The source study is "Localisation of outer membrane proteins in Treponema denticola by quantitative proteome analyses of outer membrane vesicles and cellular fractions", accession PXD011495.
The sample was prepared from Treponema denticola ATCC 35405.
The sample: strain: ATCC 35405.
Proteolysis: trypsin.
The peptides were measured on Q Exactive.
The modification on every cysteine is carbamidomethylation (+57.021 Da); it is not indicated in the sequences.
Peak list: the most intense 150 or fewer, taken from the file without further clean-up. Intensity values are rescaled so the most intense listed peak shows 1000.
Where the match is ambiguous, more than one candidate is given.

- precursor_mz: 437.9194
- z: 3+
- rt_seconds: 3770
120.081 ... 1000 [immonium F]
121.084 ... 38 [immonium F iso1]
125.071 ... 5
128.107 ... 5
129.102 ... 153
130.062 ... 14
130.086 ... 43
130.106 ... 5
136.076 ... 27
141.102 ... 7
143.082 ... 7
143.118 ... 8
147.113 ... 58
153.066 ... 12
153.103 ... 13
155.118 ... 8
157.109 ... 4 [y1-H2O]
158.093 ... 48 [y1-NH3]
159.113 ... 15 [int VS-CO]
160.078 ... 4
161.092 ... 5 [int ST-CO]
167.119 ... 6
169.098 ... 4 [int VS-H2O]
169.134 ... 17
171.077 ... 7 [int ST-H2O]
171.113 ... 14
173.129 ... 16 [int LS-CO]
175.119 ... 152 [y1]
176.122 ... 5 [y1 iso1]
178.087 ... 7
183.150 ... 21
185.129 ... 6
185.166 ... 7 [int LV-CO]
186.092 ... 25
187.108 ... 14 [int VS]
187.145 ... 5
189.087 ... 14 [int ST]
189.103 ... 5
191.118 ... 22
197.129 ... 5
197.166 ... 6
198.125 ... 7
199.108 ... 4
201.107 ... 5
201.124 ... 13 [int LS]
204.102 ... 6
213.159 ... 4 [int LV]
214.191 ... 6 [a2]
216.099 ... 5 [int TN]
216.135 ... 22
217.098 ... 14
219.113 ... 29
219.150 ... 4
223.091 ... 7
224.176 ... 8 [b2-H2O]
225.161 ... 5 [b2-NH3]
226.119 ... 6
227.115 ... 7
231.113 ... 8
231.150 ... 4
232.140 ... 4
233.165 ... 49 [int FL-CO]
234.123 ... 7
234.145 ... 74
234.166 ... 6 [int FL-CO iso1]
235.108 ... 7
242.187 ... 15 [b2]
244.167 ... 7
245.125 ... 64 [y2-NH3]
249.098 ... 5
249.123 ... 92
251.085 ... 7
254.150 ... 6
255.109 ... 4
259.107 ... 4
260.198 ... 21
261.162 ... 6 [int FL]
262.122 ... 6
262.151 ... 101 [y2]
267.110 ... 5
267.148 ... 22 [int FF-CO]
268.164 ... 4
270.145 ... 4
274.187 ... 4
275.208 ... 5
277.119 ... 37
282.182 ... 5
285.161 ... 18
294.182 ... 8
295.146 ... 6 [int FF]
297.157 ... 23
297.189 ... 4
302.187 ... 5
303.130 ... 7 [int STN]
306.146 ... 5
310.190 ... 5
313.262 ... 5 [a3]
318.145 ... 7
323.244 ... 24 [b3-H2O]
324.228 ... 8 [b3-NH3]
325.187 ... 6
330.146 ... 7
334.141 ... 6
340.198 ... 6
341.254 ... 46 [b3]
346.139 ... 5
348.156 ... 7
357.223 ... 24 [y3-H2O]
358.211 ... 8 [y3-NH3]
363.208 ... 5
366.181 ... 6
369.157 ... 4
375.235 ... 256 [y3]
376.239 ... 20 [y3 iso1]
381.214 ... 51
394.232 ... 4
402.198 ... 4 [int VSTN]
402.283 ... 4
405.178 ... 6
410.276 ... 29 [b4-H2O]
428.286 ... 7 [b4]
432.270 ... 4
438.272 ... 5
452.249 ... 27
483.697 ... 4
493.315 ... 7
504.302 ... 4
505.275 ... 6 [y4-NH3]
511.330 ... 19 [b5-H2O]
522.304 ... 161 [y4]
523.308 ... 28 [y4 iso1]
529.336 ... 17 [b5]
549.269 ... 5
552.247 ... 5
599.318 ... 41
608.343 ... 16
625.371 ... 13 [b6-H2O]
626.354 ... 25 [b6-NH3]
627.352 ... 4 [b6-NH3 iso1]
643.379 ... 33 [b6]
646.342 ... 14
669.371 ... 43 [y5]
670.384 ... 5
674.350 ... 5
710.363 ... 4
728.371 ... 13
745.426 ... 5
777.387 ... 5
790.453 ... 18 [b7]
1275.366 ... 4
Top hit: KLVSTNFFLSR
Assignment confidence: 99%
Not ruled out: -
Formula: C61H98N16O16
Source protein: Adenylate cyclase, putative (TDE_1986, Q73L79)
Position in protein: 124-134
Protein's organism: Treponema denticola
Precursor neutral mass: 1310.736 Da
Residues the ladder does not order: K1-L2